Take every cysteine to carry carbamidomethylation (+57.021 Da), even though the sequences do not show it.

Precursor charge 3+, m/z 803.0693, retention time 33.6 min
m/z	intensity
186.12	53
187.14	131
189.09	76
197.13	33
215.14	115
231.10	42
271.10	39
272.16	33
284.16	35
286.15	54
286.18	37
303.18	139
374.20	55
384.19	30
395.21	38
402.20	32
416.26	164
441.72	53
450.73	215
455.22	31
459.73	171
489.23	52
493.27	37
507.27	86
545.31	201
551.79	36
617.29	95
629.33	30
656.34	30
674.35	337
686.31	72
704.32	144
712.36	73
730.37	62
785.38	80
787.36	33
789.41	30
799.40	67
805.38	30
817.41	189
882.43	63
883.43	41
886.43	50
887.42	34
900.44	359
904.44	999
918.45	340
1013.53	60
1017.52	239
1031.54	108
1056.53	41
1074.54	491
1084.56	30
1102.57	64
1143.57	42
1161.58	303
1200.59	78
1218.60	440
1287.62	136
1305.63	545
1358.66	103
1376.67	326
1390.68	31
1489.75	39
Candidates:
- STGKDQSITIASGSGLTEEEIQR 0.99
Elemental formula: C98H167N29O41
Calculated mass: 2406.1874 Da
Precursor mass error: -0.6 ppm
Explained intensity: 92%
Cleavages seen: 19 of 22
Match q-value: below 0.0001
Organism: Chaetomium thermophilum
Measured neutral mass: 2406.186 Da
Order not shown by the fragments: S1-T2, G3-K4, Q22-R23
Assignments: 904.44 is y7, 1305.63 is y12, 1074.54 is y9, 1218.60 is y11, 900.44 is b9-H2O, 918.45 is b9, 674.35 is y5, 1376.67 is y13, 1161.58 is y10, 1017.52 is y8, 450.73 is b9-H2O^2+, 545.31 is y4, 817.41 is b8, 459.73 is b9^2+, 416.26 is y3, 704.32 is b7, 303.18 is y2, 1287.62 is y12-H2O, 187.14 is int. IT-CO, 215.14 is int. IT, 1031.54 is b10, 1358.66 is y13-H2O, 617.29 is b6, 507.27 is b10-H2O^2+, 785.38 is y6-H2O, 1200.59 is y11-H2O, 189.09 is b2, 686.31 is b7-H2O, 799.40 is b8-H2O, 1102.57 is b11, 1013.53 is b10-H2O, 374.20 is b4, 286.15 is y2-NH3, 186.12 is int. GK, 489.23 is b5, 886.43 is y7-H2O, 231.10 is int. TE, 1143.57 is y10-H2O, 1056.53 is y9-H2O, 1489.75 is y14, 286.18 is int. TIA, 551.79 is b11^2+, 197.13 is int. IT-H2O, 272.16 is int. IAS, 402.20 is y6^2+, 1390.68 is b15, 789.41 is a8, 656.34 is y5-H2O, 1084.56 is b11-H2O

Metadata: Derived from Thermochaetoides thermophila. Conditions of this sample: material: purified mitochondrial complex I. Digestion was done with trypsin. The fragmentation method was HCD, and the measurements were made on Orbitrap Fusion Lumos.